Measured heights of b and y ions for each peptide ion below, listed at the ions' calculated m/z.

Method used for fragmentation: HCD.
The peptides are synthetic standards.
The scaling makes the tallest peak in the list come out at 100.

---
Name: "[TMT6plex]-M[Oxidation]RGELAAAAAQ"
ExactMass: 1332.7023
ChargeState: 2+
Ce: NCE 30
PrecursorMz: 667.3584
mzs: [147.076, 218.114, 289.151, 360.188, 416.731, 431.225, 452.250, 479.259, 487.768, 502.262, 523.287, 533.307, 558.805, 594.324, 719.371, 832.455, 903.492, 974.529, 1045.566, 1116.603, 1187.640]
intensities: [33, 29, 6, 5, 2, 2, 3, 3, 9, 2, 25, 2, 66, 100, 2, 1, 3, 5, 6, 12, 15]
annotation: ["y1+", "y2+", "y3+", "y4+", "b5++", "y5+", "b6++", "y10++", "b7++", "y6+", "b8++", "b2+", "b9++", "b10++", "b4+", "b5+", "b6+", "b7+", "b8+", "b9+", "b10+"]

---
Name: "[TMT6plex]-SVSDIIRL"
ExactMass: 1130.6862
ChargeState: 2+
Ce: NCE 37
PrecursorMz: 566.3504
mzs: [132.102, 288.203, 317.202, 401.287, 416.271, 500.803, 503.303, 514.371, 618.330, 629.398, 731.414, 815.499, 844.498]
intensities: [1, 5, 9, 22, 6, 15, 4, 42, 100, 2, 40, 5, 11]
annotation: ["y1+", "y2+", "b1+", "y3+", "b2+", "b7++", "b3+", "y4+", "b4+", "y5+", "b5+", "y7+", "b6+"]

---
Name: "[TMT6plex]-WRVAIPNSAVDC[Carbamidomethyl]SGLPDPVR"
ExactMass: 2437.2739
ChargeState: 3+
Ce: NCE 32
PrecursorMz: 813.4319
mzs: [175.119, 286.679, 292.164, 371.240, 371.732, 416.250, 428.274, 476.800, 486.267, 533.822, 577.338, 583.320, 612.856, 662.390, 696.404, 719.904, 742.456, 753.425, 792.378, 799.919, 840.457, 843.435, 855.540, 871.946, 928.488, 1000.488, 1034.528, 1066.636, 1115.515, 1132.588, 1214.583, 1224.705, 1285.620, 1323.773, 1372.653, 1583.748]
intensities: [12, 1, 2, 100, 3, 1, 7, 3, 1, 8, 16, 20, 35, 19, 2, 34, 2, 9, 8, 7, 10, 7, 15, 14, 14, 11, 24, 1, 15, 1, 6, 2, 1, 1, 1, 1]
annotation: ["y1+", "b2++", "y5++", "y3+", "b4++", "b1+", "b5++", "b6++", "y4+", "b7++", "b8++", "y5+", "b9++", "b10++", "y6+", "b11++", "b4+", "y7+", "y15++", "b12++", "y8+", "b13++", "b5+", "b14++", "b15++", "y9+", "b17++", "b7+", "y10+", "b19++", "y11+", "b9+", "y12+", "b10+", "y13+", "y15+"]

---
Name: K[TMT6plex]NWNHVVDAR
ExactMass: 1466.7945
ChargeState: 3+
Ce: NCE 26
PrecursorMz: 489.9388
mzs: [175.119, 246.156, 348.693, 361.183, 405.714, 455.248, 460.251, 472.308, 498.754, 504.782, 554.317, 559.320, 611.830, 647.349, 658.387, 696.379, 772.430, 810.422]
intensities: [8, 100, 15, 3, 3, 39, 23, 18, 3, 29, 7, 22, 95, 3, 8, 16, 24, 4]
annotation: ["y1+", "y2+", "y6++", "y3+", "y7++", "b5++", "y4+", "b2+", "y8++", "b6++", "b7++", "y5+", "b8++", "b9++", "b3+", "y6+", "b4+", "y7+"]

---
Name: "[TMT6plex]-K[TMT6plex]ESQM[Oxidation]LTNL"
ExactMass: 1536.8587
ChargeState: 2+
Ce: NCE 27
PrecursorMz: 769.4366
mzs: [246.145, 347.193, 460.277, 466.284, 539.802, 587.428, 596.344, 607.312, 646.868, 703.889, 716.471, 735.371, 803.503, 822.403, 931.561, 1078.597, 1191.681, 1292.728]
intensities: [9, 6, 2, 5, 20, 5, 58, 2, 88, 100, 7, 1, 2, 2, 5, 4, 6, 3]
annotation: ["y2+", "y3+", "y4+", "b4++", "b5++", "b1+", "b6++", "y5+", "b7++", "b8++", "b2+", "y6+", "b3+", "y7+", "b4+", "b5+", "b6+", "b7+"]

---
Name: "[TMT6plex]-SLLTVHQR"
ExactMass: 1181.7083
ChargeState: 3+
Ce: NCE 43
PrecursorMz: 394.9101
mzs: [175.119, 220.622, 303.178, 317.202, 430.286, 440.236, 539.305, 543.370, 640.353, 644.418, 753.437]
intensities: [38, 17, 29, 100, 98, 34, 10, 35, 8, 7, 1]
annotation: ["y1+", "y3++", "y2+", "b1+", "b2+", "y3+", "y4+", "b3+", "y5+", "b4+", "y6+"]

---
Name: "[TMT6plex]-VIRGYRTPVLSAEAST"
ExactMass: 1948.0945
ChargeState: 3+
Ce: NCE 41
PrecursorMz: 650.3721
mzs: [120.066, 207.098, 299.716, 328.226, 329.239, 442.323, 487.809, 538.332, 586.859, 598.424, 636.393, 692.935, 736.451, 771.970, 836.491, 872.009]
intensities: [70, 42, 9, 2, 15, 6, 6, 2, 3, 4, 20, 15, 42, 35, 100, 6]
annotation: ["y1+", "y2+", "b3++", "b4++", "b1+", "b2+", "b6++", "b7++", "b8++", "b3+", "b9++", "b10++", "b11++", "b12++", "b13++", "b14++"]

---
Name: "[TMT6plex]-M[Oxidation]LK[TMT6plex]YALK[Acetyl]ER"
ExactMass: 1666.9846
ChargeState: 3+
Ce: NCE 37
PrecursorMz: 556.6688
mzs: [175.119, 304.162, 377.206, 424.277, 474.267, 490.290, 505.809, 541.328, 587.351, 589.858, 597.870, 646.400, 658.388, 682.922, 747.444, 821.452]
intensities: [100, 7, 7, 6, 5, 3, 8, 18, 13, 28, 14, 37, 21, 8, 7, 13]
annotation: ["y1+", "y2+", "b1+", "b3++", "y3+", "b2+", "b4++", "b5++", "y4+", "y7++", "b6++", "y8++", "y5+", "b7++", "b8++", "y6+"]

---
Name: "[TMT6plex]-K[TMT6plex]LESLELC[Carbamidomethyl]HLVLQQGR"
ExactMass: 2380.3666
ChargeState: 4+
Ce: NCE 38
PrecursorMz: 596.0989
mzs: [175.119, 232.140, 294.218, 350.760, 360.199, 415.281, 458.797, 475.780, 488.258, 515.339, 523.634, 555.795, 561.329, 579.860, 594.351, 601.342, 636.402, 700.410, 716.418, 717.418, 784.947, 813.494, 891.023, 950.553, 1110.584, 1158.714, 1271.797]
intensities: [11, 3, 3, 2, 6, 6, 9, 6, 14, 19, 17, 1, 6, 100, 5, 47, 58, 72, 59, 15, 4, 32, 1, 7, 2, 3, 2]
annotation: ["y1+", "y2+", "b1++", "b2++", "y3+", "b3++", "b4++", "y8++", "y4+", "b5++", "b9+++", "y9++", "b10+++", "b6++", "b11+++", "y5+", "b7++", "y6+", "b8++", "b14+++", "b9++", "y7+", "b11++", "y8+", "y9+", "b6+", "b7+"]

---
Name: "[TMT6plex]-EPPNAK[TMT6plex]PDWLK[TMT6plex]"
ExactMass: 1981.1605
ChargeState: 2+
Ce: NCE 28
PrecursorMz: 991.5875
mzs: [359.213, 376.276, 456.266, 489.360, 548.332, 654.372, 675.439, 715.432, 738.398, 747.411, 763.958, 803.953, 812.485, 887.519, 1095.656, 1244.777, 1307.736, 1526.910, 1606.899, 1623.962]
intensities: [23, 6, 3, 2, 1, 9, 18, 1, 2, 2, 2, 5, 100, 11, 6, 1, 9, 1, 1, 7]
annotation: ["b1+", "y1+", "b2+", "y2+", "b6++", "b8++", "y3+", "y8++", "b5+", "b9++", "y9++", "b10++", "y10++", "y5+", "b6+", "y6+", "b8+", "y9+", "b10+", "y10+"]

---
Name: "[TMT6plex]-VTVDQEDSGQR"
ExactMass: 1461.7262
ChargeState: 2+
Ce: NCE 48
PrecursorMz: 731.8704
mzs: [175.119, 303.178, 329.239, 360.199, 430.286, 447.231, 529.355, 562.258, 644.382, 691.301, 772.440, 819.359, 901.483, 934.386, 1016.510, 1033.454, 1134.502]
intensities: [76, 7, 59, 11, 41, 100, 13, 10, 31, 2, 6, 15, 1, 2, 3, 1, 2]
annotation: ["y1+", "y2+", "b1+", "y3+", "b2+", "y4+", "b3+", "y5+", "b4+", "y6+", "b5+", "y7+", "b6+", "y8+", "b7+", "y9+", "y10+"]

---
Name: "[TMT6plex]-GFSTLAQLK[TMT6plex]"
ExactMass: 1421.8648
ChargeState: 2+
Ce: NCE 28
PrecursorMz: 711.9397
mzs: [287.192, 376.276, 434.260, 489.360, 521.292, 617.418, 622.340, 688.456, 735.424, 801.540, 806.461, 902.587, 934.520, 989.619, 1047.604]
intensities: [26, 100, 41, 45, 23, 43, 33, 64, 46, 19, 34, 14, 29, 19, 19]
annotation: ["b1+", "y1+", "b2+", "y2+", "b3+", "y3+", "b4+", "y4+", "b5+", "y5+", "b6+", "y6+", "b7+", "y7+", "b8+"]

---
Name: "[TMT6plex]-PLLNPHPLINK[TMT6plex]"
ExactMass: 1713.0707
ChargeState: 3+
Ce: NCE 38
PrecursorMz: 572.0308
mzs: [376.276, 407.273, 440.307, 451.276, 475.803, 490.319, 499.803, 524.329, 553.391, 556.345, 603.403, 612.887, 667.434, 716.487, 764.487, 813.540, 901.546, 950.598, 1047.651]
intensities: [36, 16, 24, 14, 2, 41, 3, 1, 29, 6, 41, 2, 100, 14, 6, 60, 10, 1, 1]
annotation: ["y1+", "y5++", "b2+", "b6++", "y6++", "y2+", "b7++", "y7++", "b3+", "b8++", "y3+", "b9++", "b4+", "y4+", "b5+", "y5+", "b6+", "y6+", "y7+"]